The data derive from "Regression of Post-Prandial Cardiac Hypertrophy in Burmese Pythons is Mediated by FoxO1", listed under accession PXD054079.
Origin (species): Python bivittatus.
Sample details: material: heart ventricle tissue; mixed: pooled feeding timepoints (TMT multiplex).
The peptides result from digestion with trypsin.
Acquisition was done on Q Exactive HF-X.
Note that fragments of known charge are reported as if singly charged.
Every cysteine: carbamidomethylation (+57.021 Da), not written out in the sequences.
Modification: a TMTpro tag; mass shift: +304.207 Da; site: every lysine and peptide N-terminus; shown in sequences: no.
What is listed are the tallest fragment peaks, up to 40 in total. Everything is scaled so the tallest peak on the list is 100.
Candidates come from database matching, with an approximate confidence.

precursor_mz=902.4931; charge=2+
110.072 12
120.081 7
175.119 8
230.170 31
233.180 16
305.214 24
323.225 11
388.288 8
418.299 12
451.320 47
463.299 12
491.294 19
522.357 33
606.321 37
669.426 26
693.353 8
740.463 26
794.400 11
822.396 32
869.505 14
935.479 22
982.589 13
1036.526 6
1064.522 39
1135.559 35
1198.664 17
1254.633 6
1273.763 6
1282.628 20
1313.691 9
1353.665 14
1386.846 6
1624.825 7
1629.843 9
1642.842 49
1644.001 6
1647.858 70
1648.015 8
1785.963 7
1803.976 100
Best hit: WDSELEAFAK (0.99)
Modified residues: only the fixed ones; Elemental formula: C71[13C]14H128N14[15N]4O24; Theoretical neutral mass: 1802.9700 Da; Backbone bonds with an ion: 9 of 9; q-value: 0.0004; From protein: Peptidase inhibitor 16 (PI16, A0A9F2NPS4); Organism: Python bivittatus; Precursor neutral mass: 1802.972 Da
Peak identities:
120.081 → F immonium
305.214 → whole tag
451.320 → y(1)
463.299 → a(1)
491.294 → b(1)
522.357 → y(2)
606.321 → b(2)
669.426 → y(3)
693.353 → b(3)
740.463 → y(4)
794.400 → a(4)
822.396 → b(4)
869.505 → y(5)
935.479 → b(5)
982.589 → y(6)
1036.526 → a(6)
1064.522 → b(6)
1135.559 → b(7)
1198.664 → y(8)
1254.633 → a(8)
1282.628 → b(8)
1313.691 → y(9)
1353.665 → b(9)
1803.976 → precursor